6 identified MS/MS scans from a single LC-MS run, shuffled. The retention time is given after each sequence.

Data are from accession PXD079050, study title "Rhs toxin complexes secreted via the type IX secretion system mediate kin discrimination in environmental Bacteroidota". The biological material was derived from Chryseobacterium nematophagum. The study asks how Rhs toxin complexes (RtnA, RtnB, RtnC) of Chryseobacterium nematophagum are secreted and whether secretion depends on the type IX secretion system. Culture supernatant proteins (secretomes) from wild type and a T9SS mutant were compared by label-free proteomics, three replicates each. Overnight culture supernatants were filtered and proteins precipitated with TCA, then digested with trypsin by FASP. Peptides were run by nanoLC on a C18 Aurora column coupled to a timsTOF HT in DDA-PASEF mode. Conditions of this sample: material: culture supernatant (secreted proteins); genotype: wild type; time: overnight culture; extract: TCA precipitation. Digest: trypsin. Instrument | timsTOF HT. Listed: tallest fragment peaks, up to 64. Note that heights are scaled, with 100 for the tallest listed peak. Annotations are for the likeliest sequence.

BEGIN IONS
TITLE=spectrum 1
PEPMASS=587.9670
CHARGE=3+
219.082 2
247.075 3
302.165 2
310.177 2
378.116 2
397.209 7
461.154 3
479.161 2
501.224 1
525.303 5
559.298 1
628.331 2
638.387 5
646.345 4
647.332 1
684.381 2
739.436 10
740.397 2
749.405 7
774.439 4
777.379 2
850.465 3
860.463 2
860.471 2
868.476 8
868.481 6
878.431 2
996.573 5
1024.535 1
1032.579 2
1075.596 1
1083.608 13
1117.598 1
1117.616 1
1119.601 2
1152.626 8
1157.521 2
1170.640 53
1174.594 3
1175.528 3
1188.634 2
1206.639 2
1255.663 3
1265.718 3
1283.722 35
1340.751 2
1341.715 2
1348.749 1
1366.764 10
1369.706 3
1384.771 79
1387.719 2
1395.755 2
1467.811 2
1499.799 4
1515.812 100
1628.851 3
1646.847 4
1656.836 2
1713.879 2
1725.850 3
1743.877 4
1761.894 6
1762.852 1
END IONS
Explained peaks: 1515.812: y(13); 1384.771: y(12); 1170.640: y(10); 1283.722: y(11); 1083.608: y(9); 1366.764: y(12)-H2O; 739.436: y(6); 868.476: y(7); 1152.626: y(10)-H2O; 749.405: y(13)-H2O++; 397.209: y(3); 638.387: y(5); 996.573: y(8); 525.303: y(4); 1646.847: y(14); 247.075: b(2); 1265.718: y(11)-H2O; 461.154: b(4)-H2O; 1628.851: y(14)-H2O; 850.465: y(7)-H2O; 479.161: b(4); 219.082: a(2); 684.381: y(12)-NH3++; 310.177: y(2); 378.116: b(3)
Sequence: DMMTISSKETLKSYK
Estimated confidence: 99%
Elution time: 29.9 minutes

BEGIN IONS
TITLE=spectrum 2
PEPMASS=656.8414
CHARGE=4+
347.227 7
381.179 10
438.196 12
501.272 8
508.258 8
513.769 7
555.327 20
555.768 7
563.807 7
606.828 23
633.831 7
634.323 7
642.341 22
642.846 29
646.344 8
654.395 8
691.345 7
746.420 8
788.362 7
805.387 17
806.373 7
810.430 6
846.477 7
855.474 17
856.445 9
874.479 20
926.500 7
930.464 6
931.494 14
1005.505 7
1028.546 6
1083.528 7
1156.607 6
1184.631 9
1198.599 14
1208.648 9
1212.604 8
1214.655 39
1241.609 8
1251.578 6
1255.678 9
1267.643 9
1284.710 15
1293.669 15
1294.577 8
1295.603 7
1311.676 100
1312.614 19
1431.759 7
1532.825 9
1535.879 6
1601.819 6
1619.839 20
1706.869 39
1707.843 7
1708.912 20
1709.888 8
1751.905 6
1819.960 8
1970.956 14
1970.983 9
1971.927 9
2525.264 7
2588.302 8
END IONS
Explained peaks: 1706.869: y(16); 642.846: y(12)++; 1619.839: y(15); 555.327: y(5); 805.387: b(7); 855.474: y(8); 1284.710: y(12); 1970.956: b(18); 1267.643: y(12)-NH3; 1532.825: y(14); 654.395: y(6); 1819.960: y(17); 691.345: b(6); 1431.759: y(13); 634.323: b(5); 2525.264: y(23); 788.362: b(7)-NH3; 1005.505: b(9); 347.227: y(3); 926.500: y(9); 810.430: y(15)++; 1601.819: y(15)-H2O; 1156.607: y(11)
Sequence: VKDQYGNISSTFKETASNVAHTVK
Estimated confidence: 99%
Elution time: 37.0 minutes

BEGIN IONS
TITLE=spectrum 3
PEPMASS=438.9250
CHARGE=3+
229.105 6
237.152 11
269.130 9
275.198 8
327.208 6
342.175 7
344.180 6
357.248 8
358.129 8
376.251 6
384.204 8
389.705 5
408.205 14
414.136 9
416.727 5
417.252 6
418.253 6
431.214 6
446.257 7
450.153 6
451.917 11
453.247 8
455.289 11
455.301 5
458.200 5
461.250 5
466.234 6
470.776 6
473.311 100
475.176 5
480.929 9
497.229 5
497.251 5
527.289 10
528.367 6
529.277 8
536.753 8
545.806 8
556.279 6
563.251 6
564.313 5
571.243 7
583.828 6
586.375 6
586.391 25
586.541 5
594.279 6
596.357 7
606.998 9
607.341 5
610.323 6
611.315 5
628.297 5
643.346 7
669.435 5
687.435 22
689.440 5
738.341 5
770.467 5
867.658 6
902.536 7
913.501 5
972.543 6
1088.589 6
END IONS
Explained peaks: 473.311: y(4); 586.391: y(5); 687.435: y(6); 527.289: b(5); 902.536: y(8); 610.323: b(6)-H2O; 1088.589: y(10); 376.251: y(3); 669.435: y(6)-H2O; 455.301: y(4)-H2O; 611.315: b(6)-NH3; 770.467: y(7)-H2O
Sequence: LIDANTTIPTKK
Estimated confidence: 99%
Elution time: 26.5 minutes

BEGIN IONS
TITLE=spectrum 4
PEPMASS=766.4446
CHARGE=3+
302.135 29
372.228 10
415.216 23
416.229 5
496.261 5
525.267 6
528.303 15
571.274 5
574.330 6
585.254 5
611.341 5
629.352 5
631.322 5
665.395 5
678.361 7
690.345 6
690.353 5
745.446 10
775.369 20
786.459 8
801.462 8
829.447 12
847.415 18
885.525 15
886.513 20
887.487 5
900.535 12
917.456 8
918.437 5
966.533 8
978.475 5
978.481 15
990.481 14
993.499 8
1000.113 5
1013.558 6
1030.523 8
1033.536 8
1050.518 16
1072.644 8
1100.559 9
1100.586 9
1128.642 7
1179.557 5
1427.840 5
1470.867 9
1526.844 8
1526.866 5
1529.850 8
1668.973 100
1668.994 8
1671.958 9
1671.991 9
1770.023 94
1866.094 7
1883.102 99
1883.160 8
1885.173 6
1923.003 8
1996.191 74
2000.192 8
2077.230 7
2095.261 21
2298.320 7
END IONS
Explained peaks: 1668.973: y(15); 1883.102: y(17); 1770.023: y(16); 1996.191: y(18); 302.135: b(3); 415.216: b(4); 2095.261: y(19); 885.525: y(16)++; 528.303: b(5); 900.535: y(8); 1470.867: y(13); 786.459: y(14)++; 801.462: y(7); 2077.230: y(19)-H2O; 1128.642: y(10); 1866.094: y(17)-NH3; 574.330: y(5); 611.341: b(6)-H2O; 629.352: b(6)
Sequence: SDVIITPTITKDIVNIMKAPK
Estimated confidence: 99%
Elution time: 55.4 minutes

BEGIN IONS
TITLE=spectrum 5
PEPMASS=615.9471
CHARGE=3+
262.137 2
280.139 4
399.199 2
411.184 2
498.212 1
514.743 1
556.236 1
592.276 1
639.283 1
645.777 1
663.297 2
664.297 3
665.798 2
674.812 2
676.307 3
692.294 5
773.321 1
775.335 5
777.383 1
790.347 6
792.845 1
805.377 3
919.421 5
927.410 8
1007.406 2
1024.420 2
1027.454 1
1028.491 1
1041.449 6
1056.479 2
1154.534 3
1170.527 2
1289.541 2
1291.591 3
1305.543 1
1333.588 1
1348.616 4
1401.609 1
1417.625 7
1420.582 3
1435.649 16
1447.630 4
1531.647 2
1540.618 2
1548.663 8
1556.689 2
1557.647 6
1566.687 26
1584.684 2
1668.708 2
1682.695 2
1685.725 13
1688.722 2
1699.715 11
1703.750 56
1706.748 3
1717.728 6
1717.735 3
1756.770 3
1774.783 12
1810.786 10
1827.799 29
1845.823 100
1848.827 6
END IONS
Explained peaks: 1845.823: prec; 1703.750: y(14); 1566.687: y(13); 1435.649: y(12); 1685.725: y(14)-H2O; 1774.783: y(15); 1699.715: b(15); 1548.663: y(13)-H2O; 927.410: y(7); 1417.625: y(12)-H2O; 1041.449: y(8); 790.347: y(6); 919.421: b(9); 775.335: y(13)-NH3++; 692.294: b(7); 280.139: b(3); 1348.616: y(11); 1447.630: b(13); 1154.534: y(9); 676.307: y(5); 1291.591: y(10); 664.297: a(7); 1756.770: y(15)-H2O; 805.377: b(8); 1584.684: b(14); 1056.479: b(10); 1170.527: b(11); 674.812: y(11)++; 1556.689: a(14); 399.199: y(3); 262.137: y(2); 1682.695: b(15)-NH3; 411.184: b(4); 1024.420: y(8)-NH3; 1333.588: b(12); 498.212: b(5); 1028.491: a(10); 777.383: a(8); 792.845: b(14)++; 773.321: y(6)-NH3
Sequence: AAHMSGHLNHNYNHDK
Estimated confidence: 99%
Elution time: 16.2 minutes

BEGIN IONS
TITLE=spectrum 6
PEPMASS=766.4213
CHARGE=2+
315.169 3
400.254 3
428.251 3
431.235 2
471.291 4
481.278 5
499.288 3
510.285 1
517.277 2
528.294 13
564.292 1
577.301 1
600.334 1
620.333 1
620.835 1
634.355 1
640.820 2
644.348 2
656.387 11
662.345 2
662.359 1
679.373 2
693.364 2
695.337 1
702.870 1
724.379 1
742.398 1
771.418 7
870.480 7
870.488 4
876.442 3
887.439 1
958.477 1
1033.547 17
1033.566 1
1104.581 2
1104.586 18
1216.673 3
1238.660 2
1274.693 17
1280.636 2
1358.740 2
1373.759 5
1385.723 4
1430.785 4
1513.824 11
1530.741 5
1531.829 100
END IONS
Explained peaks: 1531.829: prec; 1033.547: y(8); 1274.693: y(11); 528.294: y(4); 656.387: y(5); 771.418: y(6); 870.480: y(7); 1373.759: y(12); 481.278: b(6)-H2O; 1430.785: y(13); 1385.723: b(13); 471.291: a(6); 876.442: b(9); 499.288: b(6); 400.254: a(5); 315.169: b(4); 428.251: b(5); 1104.581: y(9); 693.364: b(13)++; 431.235: y(3); 1238.660: b(12); 644.348: b(7)-H2O; 662.345: b(7); 517.277: y(8)++; 634.355: a(7); 600.334: y(10)-H2O++; 510.285: y(4)-H2O
Sequence: TGVGLAYVDKPHFK
Estimated confidence: 99%
Elution time: 30.8 minutes